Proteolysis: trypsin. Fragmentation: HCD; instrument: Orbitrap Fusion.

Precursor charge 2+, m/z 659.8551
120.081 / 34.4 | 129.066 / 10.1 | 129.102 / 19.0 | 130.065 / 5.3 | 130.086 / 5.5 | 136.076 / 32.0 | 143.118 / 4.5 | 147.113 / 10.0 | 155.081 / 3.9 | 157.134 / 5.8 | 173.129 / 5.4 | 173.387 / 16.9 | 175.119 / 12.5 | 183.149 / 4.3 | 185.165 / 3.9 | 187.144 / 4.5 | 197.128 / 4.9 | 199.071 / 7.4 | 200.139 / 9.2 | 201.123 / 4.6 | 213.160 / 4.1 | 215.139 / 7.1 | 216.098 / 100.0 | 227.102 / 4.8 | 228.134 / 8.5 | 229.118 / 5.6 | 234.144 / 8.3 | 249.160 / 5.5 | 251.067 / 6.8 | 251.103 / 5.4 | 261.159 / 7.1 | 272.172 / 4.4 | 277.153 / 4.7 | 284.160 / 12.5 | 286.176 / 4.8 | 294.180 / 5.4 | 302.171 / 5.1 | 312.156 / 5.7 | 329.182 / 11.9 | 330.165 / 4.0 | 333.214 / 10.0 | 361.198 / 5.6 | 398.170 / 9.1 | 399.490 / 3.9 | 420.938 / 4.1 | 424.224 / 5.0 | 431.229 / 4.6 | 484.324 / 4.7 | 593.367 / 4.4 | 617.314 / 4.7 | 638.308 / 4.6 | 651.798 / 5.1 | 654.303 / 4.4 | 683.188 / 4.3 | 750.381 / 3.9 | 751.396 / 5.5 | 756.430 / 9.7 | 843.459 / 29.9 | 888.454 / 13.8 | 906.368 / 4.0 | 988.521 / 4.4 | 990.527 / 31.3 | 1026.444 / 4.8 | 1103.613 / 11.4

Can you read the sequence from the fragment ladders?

The precursor has m/z 659.8551 and charge 2+, which gives a neutral mass of 1317.696 Da.

For the y series, read from the C-terminus and start from water plus a proton (19.018):
y1 147.113: +128.095 = K
y2 234.144: +87.031 = S
y3 333.214: +99.070 = V
y5 593.367: +260.153 = a gap (could be F + L/I, in either order)
y6 756.430: +163.063 = Y
y7 843.459: +87.029 = S
y8 990.527: +147.068 = F
y9 1103.613: +113.086 = L/I
From: last y ion; to: whole peptide (MH+); difference: 215.09 = a gap (could be N + T, or Q + S, in either order)

Beginning at a proton (1.007), read the b ions from the N-terminus:
b2 216.098: +215.091 = a gap (could be N + T, or Q + S, in either order)
b3 329.182: +113.084 = L/I

These singly charged ions give only part of the sequence: (215.091 Da)LFSY(260.153 Da)VSK. Any L could be I.

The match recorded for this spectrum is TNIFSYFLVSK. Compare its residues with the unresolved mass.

215.091: TN, 215.091 by calculation
260.153: FL, 260.152 by calculation
The peptide's calculated mass is 1317.697 Da.

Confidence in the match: confident, 99%
Annotation: 147.11 (y1); 234.14 (y2); 333.21 (y3); 593.37 (y5); 756.43 (y6); 843.46 (y7); 990.53 (y8); 1103.61 (y9); 216.10 (b2); 329.18 (b3); 129.10 (y1-H2O); 130.09 (y1-NH3); 199.07 (b2-NH3); 312.16 (b3-NH3); 185.17 (int. LV-CO); 200.14 (int. NI-CO); 213.16 (int. LV); 228.13 (int. NI); 251.10 (int. SY); 261.16 (int. IF); 398.17 (int. FSY); 424.22 (int. YFL); 120.08 (F immonium); 136.08 (Y immonium)